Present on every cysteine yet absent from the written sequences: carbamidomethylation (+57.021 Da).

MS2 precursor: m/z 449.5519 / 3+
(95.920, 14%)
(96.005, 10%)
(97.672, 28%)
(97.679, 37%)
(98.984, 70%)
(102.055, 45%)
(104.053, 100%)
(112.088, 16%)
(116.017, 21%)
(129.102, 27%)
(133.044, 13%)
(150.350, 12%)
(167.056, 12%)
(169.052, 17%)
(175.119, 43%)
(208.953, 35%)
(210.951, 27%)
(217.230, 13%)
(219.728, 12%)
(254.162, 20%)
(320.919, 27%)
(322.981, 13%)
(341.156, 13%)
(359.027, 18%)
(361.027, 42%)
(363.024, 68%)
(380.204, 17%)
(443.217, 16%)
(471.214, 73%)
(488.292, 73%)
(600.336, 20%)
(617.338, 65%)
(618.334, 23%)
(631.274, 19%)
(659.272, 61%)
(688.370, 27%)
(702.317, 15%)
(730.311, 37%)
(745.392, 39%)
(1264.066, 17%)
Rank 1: RPGCMGAEGQKR
Estimated confidence: near certain
Calculated mass: 1345.6343 Da | Explained intensity: 51% | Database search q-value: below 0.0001 | Stretches of unproven order: R1-P2, G3-C4, G9-K11
Assigned peaks: 102.055 [E immonium] | 104.053 [M immonium] | 112.088 [R-NH3 immonium] | 133.044 [C(cam) immonium] | 175.119 [y1] | 254.162 [b2] | 443.217 [a4] | 471.214 [b4] | 488.292 [y4] | 617.338 [y5] | 659.272 [b6] | 688.370 [y6] | 702.317 [a7] | 730.311 [b7] | 745.392 [y7]

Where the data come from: The study's record names Leishmania tarentolae and Trypanosoma cruzi cruzi. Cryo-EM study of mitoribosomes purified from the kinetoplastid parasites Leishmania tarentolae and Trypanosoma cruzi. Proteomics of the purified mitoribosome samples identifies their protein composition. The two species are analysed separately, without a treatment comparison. Proteins were subjected to digestion with trypsin. Instrument and fragmentation method: Q Exactive, HCD.